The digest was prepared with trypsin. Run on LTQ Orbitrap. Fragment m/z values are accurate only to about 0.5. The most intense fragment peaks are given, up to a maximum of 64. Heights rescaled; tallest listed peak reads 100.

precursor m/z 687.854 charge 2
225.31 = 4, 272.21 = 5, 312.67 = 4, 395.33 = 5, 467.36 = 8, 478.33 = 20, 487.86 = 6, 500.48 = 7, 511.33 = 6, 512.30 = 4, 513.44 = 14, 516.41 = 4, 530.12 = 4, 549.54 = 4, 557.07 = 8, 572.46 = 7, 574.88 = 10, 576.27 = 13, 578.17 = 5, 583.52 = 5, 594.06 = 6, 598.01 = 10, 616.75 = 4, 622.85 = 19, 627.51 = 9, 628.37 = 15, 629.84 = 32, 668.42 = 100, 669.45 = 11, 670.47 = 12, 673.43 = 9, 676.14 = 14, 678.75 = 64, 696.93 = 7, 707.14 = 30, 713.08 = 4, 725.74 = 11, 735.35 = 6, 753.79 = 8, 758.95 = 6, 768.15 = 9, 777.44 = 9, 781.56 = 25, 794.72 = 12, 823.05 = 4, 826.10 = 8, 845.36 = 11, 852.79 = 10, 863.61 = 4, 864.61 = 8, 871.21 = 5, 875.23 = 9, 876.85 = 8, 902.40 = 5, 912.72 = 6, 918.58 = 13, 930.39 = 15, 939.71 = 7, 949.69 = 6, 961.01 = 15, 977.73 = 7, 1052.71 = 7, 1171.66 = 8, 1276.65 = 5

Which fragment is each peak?
- y4, 500.48
- y6, 668.42
- y7, 781.56
- y9, 939.71
- y10, 1052.71
- y11^2+, 583.52
- b6, 707.14
- b8, 875.23
- y8-18, 864.61
- b2-98, 225.31
- b4-98, 395.33
- b5-18, 576.27
- b8-98, 777.44
- precursor-18^2+, 678.75
- y6 iso1, 669.45

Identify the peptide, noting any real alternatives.
(ac)-S(ph)LLGTLPAPQQK (confident)

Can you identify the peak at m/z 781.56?
m/z 781.56 represents y7, namely the last 7 residues (LPAPQQK), charge 1+.

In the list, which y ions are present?
y4, y6, y7, y9, y10 and y11.

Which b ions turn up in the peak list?
b6 and b8.